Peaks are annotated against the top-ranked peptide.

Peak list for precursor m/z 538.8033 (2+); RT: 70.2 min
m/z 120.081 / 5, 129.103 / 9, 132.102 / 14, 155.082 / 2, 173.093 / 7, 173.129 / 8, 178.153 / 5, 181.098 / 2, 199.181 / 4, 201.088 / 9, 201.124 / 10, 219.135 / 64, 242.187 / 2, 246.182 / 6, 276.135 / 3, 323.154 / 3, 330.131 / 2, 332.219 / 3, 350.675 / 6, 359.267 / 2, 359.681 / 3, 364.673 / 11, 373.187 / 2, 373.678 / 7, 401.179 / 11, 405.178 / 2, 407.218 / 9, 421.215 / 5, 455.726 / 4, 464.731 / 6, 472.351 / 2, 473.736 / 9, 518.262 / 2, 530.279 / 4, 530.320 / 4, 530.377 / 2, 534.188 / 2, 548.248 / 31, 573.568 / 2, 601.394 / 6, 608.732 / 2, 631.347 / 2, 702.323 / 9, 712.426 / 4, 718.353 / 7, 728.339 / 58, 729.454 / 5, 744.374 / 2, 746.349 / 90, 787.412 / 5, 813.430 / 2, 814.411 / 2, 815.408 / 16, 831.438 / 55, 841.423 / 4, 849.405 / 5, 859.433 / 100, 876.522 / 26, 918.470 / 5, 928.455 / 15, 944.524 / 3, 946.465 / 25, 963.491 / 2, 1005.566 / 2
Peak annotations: 246.182 [y2 +KV] | 359.267 [y3 +L] | 472.351 [y4 +L] | 601.394 [y5 +E] | 729.454 [y6 +Q] | 876.522 [y7 +F] | 1005.566 [y8 +E] | 201.088 [b2 +AE] | 712.426 [y6-NH3] | 173.093 [a2] | 120.081 [imm F]
Proposed sequence: AEFQELLKV
Certainty: 99%
Mods: none; Elemental formula: C50H81N11O15; Calculated mass: 1075.5914 Da; Precursor error: +0.6 ppm; Intensity explained: 10%; Source protein: Protein MIX23 (MIX23, Q4VC31); Residues: 14-22; Neutral mass: 1075.592 Da

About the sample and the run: The analysed material came from Homo sapiens. Sample details: strain: ECN90 beta-cell line; material: pancreatic beta cells; treatment: interferon-alpha; fraction: odd HPLC fractions pool. These peptides were analyzed without prior protease digestion. The instrument used was Q Exactive HF.